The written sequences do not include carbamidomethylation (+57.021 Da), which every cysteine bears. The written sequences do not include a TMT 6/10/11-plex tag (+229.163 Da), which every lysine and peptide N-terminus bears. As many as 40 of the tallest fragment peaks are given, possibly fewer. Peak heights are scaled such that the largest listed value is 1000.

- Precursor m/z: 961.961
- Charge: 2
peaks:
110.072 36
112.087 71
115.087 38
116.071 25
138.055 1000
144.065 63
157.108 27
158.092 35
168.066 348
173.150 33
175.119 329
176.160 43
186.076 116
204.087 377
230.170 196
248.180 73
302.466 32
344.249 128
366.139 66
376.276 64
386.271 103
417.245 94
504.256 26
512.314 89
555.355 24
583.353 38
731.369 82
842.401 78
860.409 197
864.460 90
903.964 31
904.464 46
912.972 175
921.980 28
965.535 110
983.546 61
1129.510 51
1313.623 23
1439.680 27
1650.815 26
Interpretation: RGS[Phospho]ALGPDEAGGELER - 99%
Mods: phosphorylation on S3
Molecular formula: C73[13C]4H129N23[15N]O31P
Calculated mass: 1921.9098 Da
Bond coverage: 7 of 15
Protein match: Liprin-alpha-3 (PPFIA3, O75145)
Residues: 15-30
Order not fixed by the main ion series: G2-S3, A4-L5, G6-D8, A10-E13, L14-E15
Peak annotations:
| m/z | ion |
|---|---|
| 175.12 | y1 |
| 417.25 | y3 |
| 731.37 | y7 |
| 860.41 | y8 |
| 1129.51 | y11 |
| 1313.62 | y13 |
| 386.27 | b1 |
| 157.11 | y1-H2O |
| 158.09 | y1-NH3 |
| 842.40 | y8-H2O |
| 1439.68 | y15-H3PO4 |
| 512.31 | b3-H3PO4 |
| 583.35 | b4-H3PO4 |
| 965.54 | b8-H3PO4 |
| 1650.82 | b15-H3PO4 |
| 912.97 | parent-H3PO4^2 |
| 112.09 | Imm-R-NH3 |
| 230.17 | intact tag |

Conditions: The sample analysed here came from Homo sapiens. Recorded for this sample: strain: MCF-7; material: cells; mixed conditions: estrogen; estrogen plus rapamycin. MS used: Q Exactive.